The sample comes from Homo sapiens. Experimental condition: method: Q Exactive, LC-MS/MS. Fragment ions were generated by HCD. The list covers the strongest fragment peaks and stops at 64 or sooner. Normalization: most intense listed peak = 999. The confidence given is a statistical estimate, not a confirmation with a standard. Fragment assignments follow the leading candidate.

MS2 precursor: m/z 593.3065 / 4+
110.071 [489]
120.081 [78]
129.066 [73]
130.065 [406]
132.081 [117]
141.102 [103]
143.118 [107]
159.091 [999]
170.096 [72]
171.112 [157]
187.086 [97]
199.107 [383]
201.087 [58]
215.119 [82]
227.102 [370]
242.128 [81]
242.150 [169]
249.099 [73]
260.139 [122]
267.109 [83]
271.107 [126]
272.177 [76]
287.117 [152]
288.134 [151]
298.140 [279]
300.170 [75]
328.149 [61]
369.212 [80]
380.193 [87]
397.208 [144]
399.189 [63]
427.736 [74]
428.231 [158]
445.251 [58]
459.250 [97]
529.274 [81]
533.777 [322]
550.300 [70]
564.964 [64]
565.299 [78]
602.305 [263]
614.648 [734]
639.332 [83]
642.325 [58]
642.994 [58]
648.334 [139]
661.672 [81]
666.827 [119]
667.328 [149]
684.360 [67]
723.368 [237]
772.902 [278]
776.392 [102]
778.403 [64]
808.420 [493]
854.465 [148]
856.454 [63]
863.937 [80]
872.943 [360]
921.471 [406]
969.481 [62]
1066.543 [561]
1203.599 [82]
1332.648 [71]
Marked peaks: immonium H 110.071, b2 129.066, GL-CO internal 143.118, immonium W 159.091, GL internal 171.112, TP internal 199.107, EA internal 201.087, PE internal 227.102, b3 242.150, EH-H2O internal 249.099, WT-CO internal 260.139, EH internal 267.109, LW-CO internal 272.177, y2 287.117, WT internal 288.134, PEA internal 298.140, LW internal 300.170, TPE internal 328.149, IEH internal 380.193, PEAV internal 397.208, TPEA internal 399.189, y7++ 427.736, b4 428.231, b5 529.274, y9++ 533.777, y10++ 602.305, y16+++ 614.648, PEAVIE internal 639.332, y17+++ 648.334, y11++ 666.827, y5-NH3 667.328, y5 684.360, y12++ 723.368, y13++ 772.902, y14++ 808.420, y7 854.465, y15-H2O++ 863.937, y15++ 872.943, y16++ 921.471, y9 1066.543, y10 1203.599, y11 1332.648
Top hit: AGLWTPEAVIEHPDAVRQLHM
Probability correct: 99%
Formula: C106H164N30O30S
Monoisotopic mass: 2369.1950 Da
Precursor mass error: +0.8 ppm
Intensity explained: 81%
Cleavages seen: 14 of 20
From protein: S-methylmethionine--homocysteine S-methyltransferase BHMT2 (BHMT2, Q9H2M3)
Position in protein: 41-61
Organism: Homo sapiens